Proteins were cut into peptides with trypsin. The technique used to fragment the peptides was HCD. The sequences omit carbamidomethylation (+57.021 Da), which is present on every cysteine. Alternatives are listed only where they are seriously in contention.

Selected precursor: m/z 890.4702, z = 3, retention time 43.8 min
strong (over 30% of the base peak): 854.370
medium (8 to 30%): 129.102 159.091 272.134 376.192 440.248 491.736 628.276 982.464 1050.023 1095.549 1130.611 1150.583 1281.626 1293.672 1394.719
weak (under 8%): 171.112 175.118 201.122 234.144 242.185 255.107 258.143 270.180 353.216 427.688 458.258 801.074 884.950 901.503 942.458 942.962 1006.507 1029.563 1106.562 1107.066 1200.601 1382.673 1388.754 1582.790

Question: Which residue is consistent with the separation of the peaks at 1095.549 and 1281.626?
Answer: The spacing comes out at 186.077. That corresponds to tryptophan (W), residue mass 186.079.

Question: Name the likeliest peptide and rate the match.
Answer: LGVTSISKDSVSLTWLKPEHDGGSR
Est. probability: 99%

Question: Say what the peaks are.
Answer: 159.091: imm. W, 171.112: b2, 175.118: y1, 201.122: int VT, 242.185: a3, 258.143: int GVT, 270.180: b3, 353.216: b4-H2O, 376.192: y4, 427.688: y8++, 440.248: b5-H2O, 458.258: b5, 491.736: y9++, 628.276: y6, 854.370: y8, 884.950: y16++, 942.458: y17++, 942.962: y17++ 13C, 982.464: y9, 1006.507: y18++, 1050.023: y19++, 1095.549: y10, 1106.562: y20++, 1107.066: y20++ 13C, 1200.601: y22++, 1281.626: y11, 1382.673: y12, 1388.754: b14, 1582.790: y14